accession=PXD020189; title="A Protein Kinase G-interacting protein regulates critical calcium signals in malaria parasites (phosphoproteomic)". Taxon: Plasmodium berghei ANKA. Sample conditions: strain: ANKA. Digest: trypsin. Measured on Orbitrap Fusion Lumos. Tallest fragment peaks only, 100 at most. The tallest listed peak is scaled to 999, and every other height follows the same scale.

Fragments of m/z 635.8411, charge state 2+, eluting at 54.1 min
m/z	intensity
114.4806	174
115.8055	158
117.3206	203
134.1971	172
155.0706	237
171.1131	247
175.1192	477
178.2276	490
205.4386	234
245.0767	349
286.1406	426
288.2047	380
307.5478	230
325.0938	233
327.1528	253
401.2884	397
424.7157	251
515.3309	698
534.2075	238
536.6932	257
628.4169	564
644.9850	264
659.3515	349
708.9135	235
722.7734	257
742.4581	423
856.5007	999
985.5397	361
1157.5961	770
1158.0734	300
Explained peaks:
- y1, 175.1192
- y2, 288.2047
- y3, 401.2884
- y4, 515.3309
- y5, 628.4169
- y6, 742.4581
- y7, 856.5007
- y8, 985.5397
- y10, 1157.5961
- b2, 171.1131
- b3, 286.1406
- internal DE, 245.0767
Peptide call: LGDENNLNILR (prob. 0.99)
PTMs: none
Calculated monoisotopic mass: 1269.6677 Da
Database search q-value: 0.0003
Stretches of unproven order: none